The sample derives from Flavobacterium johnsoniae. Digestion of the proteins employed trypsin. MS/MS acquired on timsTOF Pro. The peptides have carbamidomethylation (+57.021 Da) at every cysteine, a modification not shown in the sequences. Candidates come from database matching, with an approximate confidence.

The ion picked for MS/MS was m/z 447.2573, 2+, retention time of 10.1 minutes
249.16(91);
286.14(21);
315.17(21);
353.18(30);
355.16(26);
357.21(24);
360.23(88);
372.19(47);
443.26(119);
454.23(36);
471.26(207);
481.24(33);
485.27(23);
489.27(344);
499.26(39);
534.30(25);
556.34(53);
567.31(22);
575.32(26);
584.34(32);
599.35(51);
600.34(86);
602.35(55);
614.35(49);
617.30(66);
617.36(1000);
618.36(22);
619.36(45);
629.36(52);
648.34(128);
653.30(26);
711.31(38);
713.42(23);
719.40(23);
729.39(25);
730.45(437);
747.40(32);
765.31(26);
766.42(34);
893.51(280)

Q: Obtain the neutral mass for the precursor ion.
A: A neutral mass of 892.500 Da follows from (m/z − 1.00728) × 2.

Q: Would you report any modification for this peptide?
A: Modifications to report: none.

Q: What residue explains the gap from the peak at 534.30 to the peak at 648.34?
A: With a residue mass of 114.04, asparagine (N) matches the gap of 114.04.

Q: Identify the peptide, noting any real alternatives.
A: YLKENVK
Certainty: near certain, 99%

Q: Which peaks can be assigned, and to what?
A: 360.23: y3, 489.27: y4, 617.36: y5, 730.45: y6, 534.30: b4, 648.34: b5, 747.40: b6, 471.26: y4-18, 599.35: y5-18, 600.34: y5-17, 713.42: y6-17, 357.21: y6-17^2, 729.39: b6-18, 249.16: a2, 893.51: precursor, 485.27: internal LKEN

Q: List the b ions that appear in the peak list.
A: b4, b5 and b6.

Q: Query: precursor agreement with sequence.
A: Computed m/z 447.2582, giving -2.0 ppm error.

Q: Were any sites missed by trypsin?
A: Uncut after K3; total 1.

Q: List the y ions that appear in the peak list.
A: y3, y4, y5 and y6.